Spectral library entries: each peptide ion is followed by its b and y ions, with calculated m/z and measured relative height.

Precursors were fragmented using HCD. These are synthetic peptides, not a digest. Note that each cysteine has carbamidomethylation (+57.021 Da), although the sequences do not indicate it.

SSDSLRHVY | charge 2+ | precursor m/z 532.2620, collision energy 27
	(175.071 118) = b2
	(182.081 118) = y1
	(281.150 235) = y2
	(387.716 176) = y6++
	(392.191 588) = b7++
	(441.725 999) = b8++
	(445.230 176) = y7++
	(488.746 176) = y8++
	(574.310 118) = y4
	(646.315 118) = b6
	(687.394 59) = y5
	(774.426 118) = y6
	(783.374 764) = b7
	(889.453 235) = y7

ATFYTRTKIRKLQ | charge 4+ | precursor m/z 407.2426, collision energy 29
	(147.076 80) = y1
	(173.092 90) = b2
	(381.916 30) = y9+++
	(436.270 210) = y10+++
	(485.293 999) = y11+++
	(493.965 10) = b12+++
	(518.975 340) = y12+++
	(544.357 10) = y4
	(572.370 220) = y9++
	(653.901 589) = y10++
	(657.441 20) = y5
	(727.436 90) = y11++

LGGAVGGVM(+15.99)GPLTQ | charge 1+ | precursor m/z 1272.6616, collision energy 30
	(147.076 90) = y1
	(248.124 430) = y2
	(299.171 130) = b4
	(398.240 90) = b5
	(455.261 80) = b6
	(458.261 959) = y4
	(512.283 310) = b7
	(515.282 889) = y5
	(611.351 270) = b8
	(662.318 999) = y6
	(758.387 420) = b9
	(761.386 140) = y7
	(815.408 290) = b10
	(818.408 170) = y8
	(875.429 330) = y9
	(912.461 110) = b11
	(974.498 130) = y10
	(1025.545 250) = b12
	(1102.556 90) = y12
	(1126.593 120) = b13

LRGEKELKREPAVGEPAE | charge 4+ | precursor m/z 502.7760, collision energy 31
	(148.060 180) = y1
	(316.150 10) = y3
	(469.940 140) = b12+++
	(502.963 999) = b13+++
	(521.970 50) = b14+++
	(564.985 400) = b15+++
	(597.336 130) = b16+++
	(621.015 50) = b17+++
	(704.407 270) = b12++
	(753.941 40) = b13++
	(782.452 20) = b14++
	(846.973 80) = b15++

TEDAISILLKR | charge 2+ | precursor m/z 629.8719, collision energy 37
	(175.119 270) = y1
	(231.098 320) = b2
	(303.214 60) = y2
	(346.124 500) = b3
	(365.253 10) = y6++
	(416.298 90) = y3
	(417.162 210) = b4
	(529.382 190) = y4
	(642.466 170) = y5
	(729.498 999) = y6
	(730.362 10) = b7
	(842.582 420) = y7
	(913.619 270) = y8
	(1028.646 559) = y9
	(1157.689 30) = y10

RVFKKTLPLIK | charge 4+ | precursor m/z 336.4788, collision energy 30
	(147.113 999) = y1
	(187.144 120) = y3++
	(235.670 320) = y4++
	(256.177 290) = b2
	(260.197 729) = y2
	(330.221 180) = b5++
	(373.281 290) = y3
	(380.745 110) = b6++
	(403.245 180) = b3
	(437.287 370) = b7++
	(470.334 280) = y4
	(485.813 50) = b8++
	(531.340 190) = b4
	(542.355 20) = b9++
	(659.435 130) = b5

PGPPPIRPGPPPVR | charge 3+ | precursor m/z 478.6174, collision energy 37
	(155.081 290) = b2
	(175.119 220) = y1
	(252.134 30) = b3
	(349.187 20) = b4
	(358.216 40) = b7++
	(406.742 30) = b8++
	(468.293 30) = y4
	(494.806 30) = y9++
	(543.333 669) = y10++
	(565.346 30) = y5
	(591.859 999) = y11++
	(622.367 20) = y6
	(640.385 250) = y12++
	(668.896 679) = y13++
	(715.425 20) = b7
	(719.420 210) = y7

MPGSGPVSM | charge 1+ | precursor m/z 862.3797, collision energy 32
	(229.101 130) = b2
	(237.090 180) = y2
	(286.122 100) = b3
	(336.159 50) = y3
	(373.154 110) = b4
	(430.175 220) = b5
	(433.212 480) = y4
	(490.233 210) = y5
	(527.228 50) = b6
	(577.265 50) = y6
	(626.297 300) = b7
	(634.286 60) = y7
	(713.329 210) = b8
	(731.339 999) = y8